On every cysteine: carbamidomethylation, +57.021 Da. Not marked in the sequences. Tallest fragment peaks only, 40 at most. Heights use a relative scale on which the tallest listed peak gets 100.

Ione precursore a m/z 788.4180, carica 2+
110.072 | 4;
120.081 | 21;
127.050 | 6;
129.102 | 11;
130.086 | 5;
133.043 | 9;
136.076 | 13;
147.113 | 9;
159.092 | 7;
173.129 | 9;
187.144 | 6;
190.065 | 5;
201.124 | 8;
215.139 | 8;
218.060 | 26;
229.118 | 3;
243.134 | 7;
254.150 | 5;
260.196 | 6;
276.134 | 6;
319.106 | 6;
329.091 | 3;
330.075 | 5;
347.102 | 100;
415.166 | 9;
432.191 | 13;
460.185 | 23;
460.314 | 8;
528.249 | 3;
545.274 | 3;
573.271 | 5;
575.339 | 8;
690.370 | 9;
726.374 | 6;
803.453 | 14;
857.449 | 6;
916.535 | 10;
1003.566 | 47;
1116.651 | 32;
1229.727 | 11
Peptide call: CGEILSLLDDSLIK, 0.99
Elemental formula: C68H118N16O24S
Error: -0.7 ppm
Bonds covered: 11 of 13
Protein: 14-3-3 domain-containing protein (NEMVEDRAFT_v1g104509, A7S4S2)
Location: 98-111
Taxon: Nematostella vectensis
Specificity: one end was not made by the enzyme
Ion assignments: {"y1+ +K": 147.113, "y2+ +I": 260.196, "y4+ +SL": 460.314, "y5+ +D": 575.339, "y6+ +D": 690.370, "y7+ +L": 803.453, "y8+ +L": 916.535, "y9+ +S": 1003.566, "y10+ +L": 1116.651, "y11+ +I": 1229.727, "b2+ +CG": 218.060, "b3+ +E": 347.102, "b4+ +I": 460.185, "b5+ +L": 573.271, "y1-H2O+": 129.102, "y1-NH3+": 130.086, "b3-H2O+": 329.091, "a1+": 133.043, "a2+": 190.065, "a3+": 319.106, "a4+": 432.191, "a5+": 545.274, "int LS-CO": 173.129, "int LS": 201.124, "int EI-CO": 215.139, "int LD": 229.118, "int EI": 243.134}

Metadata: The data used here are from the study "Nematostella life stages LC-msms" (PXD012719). Sample source (organism): Nematostella vectensis. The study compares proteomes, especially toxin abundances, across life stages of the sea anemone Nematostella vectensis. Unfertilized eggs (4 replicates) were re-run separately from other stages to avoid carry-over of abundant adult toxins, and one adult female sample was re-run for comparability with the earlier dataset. The sample was digested using trypsin. MS/MS on Q Exactive, fragmentation by HCD.